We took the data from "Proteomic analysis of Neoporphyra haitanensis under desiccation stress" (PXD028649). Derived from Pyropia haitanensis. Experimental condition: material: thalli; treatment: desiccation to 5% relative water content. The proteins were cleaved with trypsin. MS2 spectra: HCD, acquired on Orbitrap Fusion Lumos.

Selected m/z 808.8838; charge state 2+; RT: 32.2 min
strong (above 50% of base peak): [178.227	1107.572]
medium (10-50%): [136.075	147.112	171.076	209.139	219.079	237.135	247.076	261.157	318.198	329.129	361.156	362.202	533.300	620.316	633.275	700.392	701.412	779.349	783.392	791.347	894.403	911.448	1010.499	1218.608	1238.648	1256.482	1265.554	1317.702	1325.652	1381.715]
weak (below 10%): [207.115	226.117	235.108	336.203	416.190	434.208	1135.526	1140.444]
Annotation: {"y1 +K": 147.112, "y5": 533.300, "y6 +S": 620.316, "y7 +Y": 783.392, "y8 +Q": 911.448, "y9 +V": 1010.499, "y10 +P": 1107.572, "y12 +SM": 1325.652, "y8-NH3": 894.403, "b4-H2O": 361.156, "imm Y": 136.075}
Proposed peptides: {"AGYSMPVQYSSEGIK": "99%"}
Modified residues: none; Chemical formula: C71H109N17O24S; Monoisotopic mass: 1615.7552 Da; Cleavages seen: 8 of 14; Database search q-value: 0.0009; Measured neutral mass: 1615.753 Da; Order not fixed by the main ion series: A1-Y3, S4-M5, S11-I14